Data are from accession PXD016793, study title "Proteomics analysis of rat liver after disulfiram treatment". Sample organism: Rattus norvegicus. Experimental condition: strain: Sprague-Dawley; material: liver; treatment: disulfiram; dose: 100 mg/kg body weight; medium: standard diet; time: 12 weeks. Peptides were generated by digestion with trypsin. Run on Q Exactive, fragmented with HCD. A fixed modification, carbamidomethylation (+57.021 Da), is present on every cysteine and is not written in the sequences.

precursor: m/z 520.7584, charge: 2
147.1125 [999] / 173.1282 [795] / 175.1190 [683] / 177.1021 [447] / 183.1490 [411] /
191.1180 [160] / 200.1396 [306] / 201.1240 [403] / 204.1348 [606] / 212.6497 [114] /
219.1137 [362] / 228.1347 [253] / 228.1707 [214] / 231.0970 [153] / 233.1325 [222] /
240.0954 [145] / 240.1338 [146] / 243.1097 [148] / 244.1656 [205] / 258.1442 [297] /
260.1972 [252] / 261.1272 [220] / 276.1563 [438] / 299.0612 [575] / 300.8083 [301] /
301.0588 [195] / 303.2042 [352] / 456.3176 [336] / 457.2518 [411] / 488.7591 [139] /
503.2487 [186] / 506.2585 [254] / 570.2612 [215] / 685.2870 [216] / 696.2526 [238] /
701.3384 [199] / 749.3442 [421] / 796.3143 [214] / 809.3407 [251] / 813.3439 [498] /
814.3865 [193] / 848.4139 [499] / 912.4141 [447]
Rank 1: KVQDFM(ox)EK
Estimated probability: 0.99
Also possible: none in contention
Mods: oxidation on M6; Molecular formula: C45H73N11O15S; Monoisotopic mass: 1039.5008 Da; Explained intensity: 34%; Backbone bonds with an ion: 6 of 7; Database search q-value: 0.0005; Neutral mass: 1039.502 Da; Order not shown by the fragments: F5-M6
Matched peaks:
147.1125 [999] [y1] / 173.1282 [795] [?] / 175.1190 [683] [?] / 177.1021 [447] [?] / 183.1490 [411] [?] /
191.1180 [160] [?] / 200.1396 [306] [?] / 201.1240 [403] [?] / 204.1348 [606] [?] / 212.6497 [114] [?] /
219.1137 [362] [?] / 228.1347 [253] [?] / 228.1707 [214] [b2] / 231.0970 [153] [?] / 233.1325 [222] [?] /
240.0954 [145] [?] / 240.1338 [146] [?] / 243.1097 [148] [?] / 244.1656 [205] [?] / 258.1442 [297] [y2-H2O] /
260.1972 [252] [?] / 261.1272 [220] [?] / 276.1563 [438] [y2] / 299.0612 [575] [?] / 300.8083 [301] [?] /
301.0588 [195] [?] / 303.2042 [352] [?] / 456.3176 [336] [?] / 457.2518 [411] [?] / 488.7591 [139] [precursor-CH4SO^2] /
503.2487 [186] [?] / 506.2585 [254] [y4-CH4SO] / 570.2612 [215] [y4] / 685.2870 [216] [y5] / 696.2526 [238] [?] /
701.3384 [199] [?] / 749.3442 [421] [y6-CH4SO] / 796.3143 [214] [y6-NH3] / 809.3407 [251] [?] / 813.3439 [498] [y6] /
814.3865 [193] [?] / 848.4139 [499] [y7-CH4SO] / 912.4141 [447] [y7]